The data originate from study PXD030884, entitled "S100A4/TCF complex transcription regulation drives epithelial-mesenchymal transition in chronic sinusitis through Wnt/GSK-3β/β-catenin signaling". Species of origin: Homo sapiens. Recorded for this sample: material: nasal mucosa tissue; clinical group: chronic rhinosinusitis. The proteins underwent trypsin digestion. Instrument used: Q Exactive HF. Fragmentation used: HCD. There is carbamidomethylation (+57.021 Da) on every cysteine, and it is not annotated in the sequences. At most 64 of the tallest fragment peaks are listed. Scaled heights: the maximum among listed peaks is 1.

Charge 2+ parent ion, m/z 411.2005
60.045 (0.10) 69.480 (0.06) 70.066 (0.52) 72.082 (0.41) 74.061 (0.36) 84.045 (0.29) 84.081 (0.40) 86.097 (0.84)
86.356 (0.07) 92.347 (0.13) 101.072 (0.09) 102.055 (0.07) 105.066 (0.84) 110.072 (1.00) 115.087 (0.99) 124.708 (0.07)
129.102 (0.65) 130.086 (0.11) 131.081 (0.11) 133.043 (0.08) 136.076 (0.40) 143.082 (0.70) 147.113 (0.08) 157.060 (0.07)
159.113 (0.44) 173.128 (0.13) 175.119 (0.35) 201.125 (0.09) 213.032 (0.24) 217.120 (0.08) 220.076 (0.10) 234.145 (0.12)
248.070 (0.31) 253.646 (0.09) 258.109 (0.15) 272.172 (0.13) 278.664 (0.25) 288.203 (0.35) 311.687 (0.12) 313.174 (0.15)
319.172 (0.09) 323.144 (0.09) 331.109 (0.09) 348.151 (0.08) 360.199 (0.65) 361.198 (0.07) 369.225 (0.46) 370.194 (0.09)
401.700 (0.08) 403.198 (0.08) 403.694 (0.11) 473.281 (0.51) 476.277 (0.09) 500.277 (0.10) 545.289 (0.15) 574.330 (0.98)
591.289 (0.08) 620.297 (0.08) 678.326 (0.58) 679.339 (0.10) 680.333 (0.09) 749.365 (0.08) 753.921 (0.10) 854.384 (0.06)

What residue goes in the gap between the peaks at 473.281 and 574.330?
They sit 101.049 apart, and that matches threonine (T) (residue mass 101.048).

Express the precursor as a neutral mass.
From (m/z − 1.00728) × 2 we get 820.386 Da.

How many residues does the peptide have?
The peptide has 7 residues.

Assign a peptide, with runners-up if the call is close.
SCTIANR [very likely, 90%]

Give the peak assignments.
60.045 -> a1 | 74.061 -> imm T | 86.097 -> imm L/I | 133.043 -> imm C(cam) | 175.119 -> y1 | 220.076 -> a2 | 248.070 -> b2 | 278.664 -> y5-18^2+ | 331.109 -> b3-18 | 360.199 -> y3 | 473.281 -> y4 | 574.330 -> y5

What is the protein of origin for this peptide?
Fibronectin (FN1, P02751), residues 134 to 140.